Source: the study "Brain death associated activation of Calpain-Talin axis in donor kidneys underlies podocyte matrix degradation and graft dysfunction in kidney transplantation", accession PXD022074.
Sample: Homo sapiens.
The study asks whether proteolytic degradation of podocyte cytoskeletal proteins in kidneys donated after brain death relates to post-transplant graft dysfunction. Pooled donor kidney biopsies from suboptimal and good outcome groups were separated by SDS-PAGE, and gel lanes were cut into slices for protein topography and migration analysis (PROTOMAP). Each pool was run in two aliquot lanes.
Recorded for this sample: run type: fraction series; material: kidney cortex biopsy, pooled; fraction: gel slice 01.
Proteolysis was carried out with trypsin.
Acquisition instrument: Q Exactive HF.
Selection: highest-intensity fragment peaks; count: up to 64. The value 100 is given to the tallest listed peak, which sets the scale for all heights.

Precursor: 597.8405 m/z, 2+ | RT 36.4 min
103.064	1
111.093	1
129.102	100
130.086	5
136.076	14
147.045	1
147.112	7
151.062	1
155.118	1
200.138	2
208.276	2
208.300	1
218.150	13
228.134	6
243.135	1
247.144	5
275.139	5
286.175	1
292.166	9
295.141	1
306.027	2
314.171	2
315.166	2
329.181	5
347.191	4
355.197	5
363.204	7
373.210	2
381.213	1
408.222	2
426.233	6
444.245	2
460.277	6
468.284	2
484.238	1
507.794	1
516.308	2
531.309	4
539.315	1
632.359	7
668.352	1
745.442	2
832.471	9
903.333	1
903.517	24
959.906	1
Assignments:
129.102	y1-H2O
130.086	y1-NH3
136.076	Y immonium
147.112	y1
200.138	y2-H2O
218.150	y2
243.135	internal LE
275.139	b2-NH3
286.175	internal ITA
292.166	b2
314.171	internal ALE
329.181	y3-H2O
347.191	y3
363.204	b3
373.210	internal ASIT
408.222	y8-NH3^2
460.277	y4
507.794	y10-NH3^2
516.308	y10^2
531.309	y5
632.359	y6
745.442	y7
832.471	y8
903.517	y9
Putative IDs:
1. YKASITALEAK (0.99)
Modifications: none | Chemical formula: C54H91N13O17 | Monoisotopic mass: 1193.6656 Da | Explained intensity: 83% | Cleavages seen: 10 of 10 | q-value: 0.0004 | Precursor neutral mass: 1193.666 Da